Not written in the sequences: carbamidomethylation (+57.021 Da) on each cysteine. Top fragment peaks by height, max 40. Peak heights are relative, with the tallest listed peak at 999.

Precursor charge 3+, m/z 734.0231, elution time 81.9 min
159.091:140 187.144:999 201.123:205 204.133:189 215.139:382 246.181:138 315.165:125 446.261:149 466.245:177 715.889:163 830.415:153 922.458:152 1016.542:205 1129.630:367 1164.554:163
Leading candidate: ADKFSWISTGGGASM(ox)ELLEGK - 0.90
Modified residues: oxidation on M15 | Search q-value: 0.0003 | Observed mass: 2199.047 Da | Order not fixed by the main ion series: A1-K3, F4-T9, G10-A13, S14-L17, L18-E19, G20-K21
Assignments:
204.133	y2
1164.554	y12
830.415	b7-H2O
922.458	y8
446.261	y4
159.091	Imm-W
315.165	b3

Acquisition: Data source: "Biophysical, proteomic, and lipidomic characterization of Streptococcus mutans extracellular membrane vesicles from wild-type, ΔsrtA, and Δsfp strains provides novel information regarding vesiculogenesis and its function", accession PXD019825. The biological material was derived from Streptococcus mutans serotype C. The sample: material: cytoplasmic membrane; medium: Terleckyj defined medium; genotype: srtA deletion. Digestion was done with trypsin. Note that the instrument was Q Exactive HF.